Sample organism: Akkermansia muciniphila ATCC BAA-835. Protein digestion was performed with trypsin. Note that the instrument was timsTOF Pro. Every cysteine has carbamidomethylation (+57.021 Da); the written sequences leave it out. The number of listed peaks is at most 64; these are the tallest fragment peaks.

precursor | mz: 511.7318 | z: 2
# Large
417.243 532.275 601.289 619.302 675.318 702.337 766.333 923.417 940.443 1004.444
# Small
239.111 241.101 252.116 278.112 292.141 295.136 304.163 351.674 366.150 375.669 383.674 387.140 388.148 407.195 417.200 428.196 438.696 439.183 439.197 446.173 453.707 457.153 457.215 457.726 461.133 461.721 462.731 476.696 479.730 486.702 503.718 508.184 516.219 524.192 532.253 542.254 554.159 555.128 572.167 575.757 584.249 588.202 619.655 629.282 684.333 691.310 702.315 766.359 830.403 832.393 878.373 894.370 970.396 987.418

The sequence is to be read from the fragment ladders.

For precursor m/z 511.7318 and charge 2+: neutral mass 1021.449 Da.

y series, read from the C-terminus, beginning at water plus a proton (19.018):
y2 304.163: +285.145 = perhaps E + R, or V + W (order unknown)
y3 417.243: +113.080 = L/I
y4 532.275: +115.032 = D
y5 619.302: +87.027 = S
y6 766.333: +147.031 = M(+15.99)
Intact peptide (MH+) less the final y ion: 256.12 = a mass that would fit Q + Q

That gives <gap 256.12>M[+15.9949]SDL<gap 285.145>; these steps do not settle the rest. Leu and Ile weigh the same, so both are written L.

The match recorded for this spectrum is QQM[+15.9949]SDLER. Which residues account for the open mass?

256.12 = QQ (calculated 256.117)
285.145 = ER (calculated 285.144)
Calculated mass 1021.450 Da; observed 1021.449 Da.

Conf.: 0.99
Peaks accounted for: b2-H2O 239.111; y2 304.163; y6-CH4SO++ 351.674; y6++ 383.674; b3-NH3 387.140; y3 417.243; y7-H2O++ 438.696; y7-NH3++ 439.183; prec-CH4SO++ 479.730; y4 532.275; b5-H2O 588.202; y5-H2O 601.289; y5 619.302; y6-CH4SO 702.337; y6 766.333; y7-CH4SO 830.403